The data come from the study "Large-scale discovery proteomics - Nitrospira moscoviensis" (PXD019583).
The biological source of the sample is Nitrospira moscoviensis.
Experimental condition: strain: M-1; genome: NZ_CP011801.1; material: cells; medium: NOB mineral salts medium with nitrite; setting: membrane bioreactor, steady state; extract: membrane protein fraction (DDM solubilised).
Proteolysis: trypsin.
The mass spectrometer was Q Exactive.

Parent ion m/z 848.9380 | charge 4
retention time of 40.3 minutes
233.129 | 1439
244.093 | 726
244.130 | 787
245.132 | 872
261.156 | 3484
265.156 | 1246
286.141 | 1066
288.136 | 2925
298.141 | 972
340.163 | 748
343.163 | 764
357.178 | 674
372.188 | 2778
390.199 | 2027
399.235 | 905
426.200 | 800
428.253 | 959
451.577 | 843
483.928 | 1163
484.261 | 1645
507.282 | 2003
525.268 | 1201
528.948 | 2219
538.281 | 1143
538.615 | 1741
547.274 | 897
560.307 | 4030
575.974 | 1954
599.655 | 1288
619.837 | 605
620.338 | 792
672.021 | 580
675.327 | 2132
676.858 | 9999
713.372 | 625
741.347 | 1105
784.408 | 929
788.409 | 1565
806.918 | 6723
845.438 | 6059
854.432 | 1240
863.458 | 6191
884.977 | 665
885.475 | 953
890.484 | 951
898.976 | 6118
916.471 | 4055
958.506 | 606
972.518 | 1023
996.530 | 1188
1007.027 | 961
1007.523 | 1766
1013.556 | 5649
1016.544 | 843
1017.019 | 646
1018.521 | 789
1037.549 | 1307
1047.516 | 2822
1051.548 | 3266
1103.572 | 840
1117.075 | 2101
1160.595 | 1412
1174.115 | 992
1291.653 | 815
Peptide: RIEVRFPDPGANPYLAFSAMLMAGLDGIENK (0.99)
Molecular formula: C152H238N40O44S2
Matched intensity: 79%
Cleavages seen: 19 of 30
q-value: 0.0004
Organism: Nitrospira moscoviensis
Measured neutral mass: 3391.723 Da
Stretches of unproven order: R1-E3, V4-D8, P9-A11, S18-A19, G27-I28, N30-K31
Marked peaks:
233.129 | 1439 = unassigned
244.093 | 726 = int(EN)
244.130 | 787 = y2-NH3
245.132 | 872 = int(ML)
261.156 | 3484 = y2
265.156 | 1246 = unassigned
286.141 | 1066 = int(GLD)
288.136 | 2925 = unassigned
298.141 | 972 = unassigned
340.163 | 748 = int(PGAN)
343.163 | 764 = int(GLDG)
357.178 | 674 = int(IEN)
372.188 | 2778 = y3-H2O
390.199 | 2027 = y3
399.235 | 905 = b3
426.200 | 800 = unassigned
428.253 | 959 = unassigned
451.577 | 843 = b12^3
483.928 | 1163 = b13^3
484.261 | 1645 = b13^3 iso1
507.282 | 2003 = b8^2
525.268 | 1201 = unassigned
528.948 | 2219 = unassigned
538.281 | 1143 = b14^3
538.615 | 1741 = b14^3 iso1
547.274 | 897 = unassigned
560.307 | 4030 = y5
575.974 | 1954 = b15^3
599.655 | 1288 = b16^3
619.837 | 605 = b11^2
620.338 | 792 = b11^2 iso1
672.021 | 580 = unassigned
675.327 | 2132 = y6
676.858 | 9999 = b12^2
713.372 | 625 = unassigned
741.347 | 1105 = unassigned
784.408 | 929 = unassigned
788.409 | 1565 = y7
806.918 | 6723 = b14^2
845.438 | 6059 = y8
854.432 | 1240 = unassigned
863.458 | 6191 = b15^2
884.977 | 665 = unassigned
885.475 | 953 = unassigned
890.484 | 951 = unassigned
898.976 | 6118 = b16^2
916.471 | 4055 = y9
958.506 | 606 = unassigned
972.518 | 1023 = b17^2
996.530 | 1188 = b8-NH3
1007.027 | 961 = b18-H2O^2
1007.523 | 1766 = b18-NH3^2
1013.556 | 5649 = b8
1016.544 | 843 = unassigned
1017.019 | 646 = unassigned
1018.521 | 789 = unassigned
1037.549 | 1307 = unassigned
1047.516 | 2822 = y10
1051.548 | 3266 = b19^2
1103.572 | 840 = unassigned
1117.075 | 2101 = b20^2
1160.595 | 1412 = y11
1174.115 | 992 = unassigned
1291.653 | 815 = y12